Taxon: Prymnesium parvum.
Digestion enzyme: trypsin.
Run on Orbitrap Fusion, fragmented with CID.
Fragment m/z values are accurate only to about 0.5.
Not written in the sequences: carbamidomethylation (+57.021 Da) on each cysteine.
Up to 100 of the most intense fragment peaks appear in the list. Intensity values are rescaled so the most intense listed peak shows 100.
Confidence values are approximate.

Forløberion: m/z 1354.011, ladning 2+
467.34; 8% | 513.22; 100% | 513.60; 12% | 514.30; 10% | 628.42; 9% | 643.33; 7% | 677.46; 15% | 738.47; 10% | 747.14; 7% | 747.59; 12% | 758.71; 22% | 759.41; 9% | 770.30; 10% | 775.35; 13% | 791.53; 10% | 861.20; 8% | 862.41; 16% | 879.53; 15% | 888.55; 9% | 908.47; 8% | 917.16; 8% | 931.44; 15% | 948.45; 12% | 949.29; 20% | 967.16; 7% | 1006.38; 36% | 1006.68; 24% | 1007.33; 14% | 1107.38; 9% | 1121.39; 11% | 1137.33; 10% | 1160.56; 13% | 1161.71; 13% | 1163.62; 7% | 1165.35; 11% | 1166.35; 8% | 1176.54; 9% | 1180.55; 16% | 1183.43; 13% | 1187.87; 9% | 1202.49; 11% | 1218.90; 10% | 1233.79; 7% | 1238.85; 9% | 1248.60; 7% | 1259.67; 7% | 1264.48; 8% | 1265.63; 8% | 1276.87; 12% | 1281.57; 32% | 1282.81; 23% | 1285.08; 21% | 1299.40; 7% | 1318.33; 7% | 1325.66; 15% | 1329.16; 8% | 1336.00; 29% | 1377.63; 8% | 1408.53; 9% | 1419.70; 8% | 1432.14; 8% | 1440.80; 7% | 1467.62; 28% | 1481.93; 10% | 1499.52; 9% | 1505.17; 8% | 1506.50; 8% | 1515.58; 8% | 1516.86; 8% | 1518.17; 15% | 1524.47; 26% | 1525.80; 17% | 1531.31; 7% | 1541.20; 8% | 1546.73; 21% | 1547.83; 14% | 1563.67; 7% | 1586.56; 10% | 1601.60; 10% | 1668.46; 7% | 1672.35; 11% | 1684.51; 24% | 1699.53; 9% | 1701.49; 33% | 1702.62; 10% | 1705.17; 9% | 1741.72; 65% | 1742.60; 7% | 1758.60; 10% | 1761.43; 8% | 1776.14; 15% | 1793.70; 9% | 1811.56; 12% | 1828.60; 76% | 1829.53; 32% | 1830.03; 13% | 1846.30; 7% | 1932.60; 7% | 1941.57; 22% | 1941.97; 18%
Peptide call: ACSDCTALSGCGWCDGSSFDPSGPR (near certain, 99%)
Mods: only the fixed ones | Elemental formula: C107H159N33O42S4 | Monoisotopic mass: 2706.0203 Da | Bonds covered: 15 of 24 | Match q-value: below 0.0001 | From protein: DOMON domain-containing protein (AB1Y20_015661, A0AB34K0V8) | Protein's organism: Prymnesium parvum | Neutral mass: 2706.007 Da | Residues the ladder does not order: C2-A7, P21-R25
Matched peaks: 513.22 = y5 | 1828.60 = y17 | 1741.72 = y16 | 1006.38 = y10 | 1701.49 = b15 | 1281.57 = y12 | 1829.53 = y17+i | 1467.62 = y13 | 1524.47 = y14 | 1684.51 = y15 | 1941.57 = y18 | 949.29 = y9 | 862.41 = y8 | 931.44 = y9-H2O | 775.35 = y7 | 1183.43 = b11 | 1811.56 = y17-NH3 | 1121.39 = y11 | 1165.35 = b11-H2O | 1702.62 = b15+i | 1586.56 = b14 | 1758.60 = b16 | 628.42 = y6 | 1408.53 = b13-H2O | 861.20 = b8-H2O | 1166.35 = b11-H2O+i | 1506.50 = y14-H2O | 1264.48 = y12-NH3 | 1742.60 = y16+i | 1318.33 = y24^2 | 1932.60 = b18